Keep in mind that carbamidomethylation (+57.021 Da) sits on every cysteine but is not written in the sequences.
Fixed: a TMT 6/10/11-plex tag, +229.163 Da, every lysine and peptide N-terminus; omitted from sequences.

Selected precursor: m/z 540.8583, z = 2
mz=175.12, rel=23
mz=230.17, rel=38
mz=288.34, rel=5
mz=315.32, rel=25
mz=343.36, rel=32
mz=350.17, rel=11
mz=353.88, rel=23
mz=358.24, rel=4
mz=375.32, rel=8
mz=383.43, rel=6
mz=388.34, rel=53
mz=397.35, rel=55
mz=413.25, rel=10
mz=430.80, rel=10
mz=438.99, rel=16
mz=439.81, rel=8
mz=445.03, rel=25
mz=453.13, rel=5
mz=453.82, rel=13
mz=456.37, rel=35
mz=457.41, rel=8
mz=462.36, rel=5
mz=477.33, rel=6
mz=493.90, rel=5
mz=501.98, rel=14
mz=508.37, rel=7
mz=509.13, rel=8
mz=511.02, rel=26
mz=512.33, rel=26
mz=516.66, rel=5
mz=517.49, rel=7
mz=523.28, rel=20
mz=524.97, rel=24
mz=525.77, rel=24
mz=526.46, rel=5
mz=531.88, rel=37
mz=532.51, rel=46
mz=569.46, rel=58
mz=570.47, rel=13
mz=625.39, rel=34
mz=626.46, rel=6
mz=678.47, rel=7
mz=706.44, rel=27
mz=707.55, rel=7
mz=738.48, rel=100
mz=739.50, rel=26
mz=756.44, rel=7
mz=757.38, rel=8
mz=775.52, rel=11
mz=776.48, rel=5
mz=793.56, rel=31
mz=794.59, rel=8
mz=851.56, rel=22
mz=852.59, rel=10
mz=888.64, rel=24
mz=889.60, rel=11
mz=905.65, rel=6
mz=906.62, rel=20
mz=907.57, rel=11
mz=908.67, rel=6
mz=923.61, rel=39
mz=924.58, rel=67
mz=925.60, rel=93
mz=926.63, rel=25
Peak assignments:
mz,ion
175.12,y1
288.34,y2
375.32,y3
512.33,y4
625.39,y5
738.48,y6
343.36,b1
456.37,b2
569.46,b3
706.44,b4
353.88,b4++
793.56,b5
397.35,b5++
906.62,b6
453.82,b6++
358.24,y3-NH3
775.52,b5-H2O
888.64,b6-H2O
315.32,a1
678.47,a4
531.88,parent-H2O++
457.41,b2 isotope
570.47,b3 isotope
626.46,y5 isotope
707.55,b4 isotope
739.50,y6 isotope
776.48,b5-H2O isotope
794.59,b5 isotope
889.60,b6-H2O isotope
907.57,b6 isotope
Candidates, best first: {"ILIHSLR": 0.90, "LLLHSLR": 0.05}
The sequence fits with Ile and with Leu.
PTMs: only the fixed ones
Formula: C47[13C]4H90N13[15N]O11
Calculated mass: 1079.7018 Da
Precursor error: +0.2 ppm
Matched intensity: 51%
Bond coverage: 6 of 6
Neutral mass: 1079.702 Da
Residues the ladder does not order: none

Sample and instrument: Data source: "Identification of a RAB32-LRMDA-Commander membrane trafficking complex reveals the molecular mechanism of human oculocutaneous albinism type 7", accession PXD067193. Sample: Homo sapiens. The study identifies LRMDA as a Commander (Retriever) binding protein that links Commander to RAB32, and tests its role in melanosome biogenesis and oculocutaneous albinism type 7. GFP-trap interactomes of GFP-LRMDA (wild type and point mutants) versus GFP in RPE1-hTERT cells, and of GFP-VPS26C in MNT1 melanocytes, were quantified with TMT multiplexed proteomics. Recorded for this sample: material: GFP-trap pulldown from cultured cells; treatment: GFP-trap pull-down; method: TMT 10plex, high-pH fractionated, SPS-MS3, Proteome Discoverer result file. The peptides come from proteins digested with trypsin. Note that fragmentation was by CID. The fragment scans are low resolution (about ±0.5 m/z).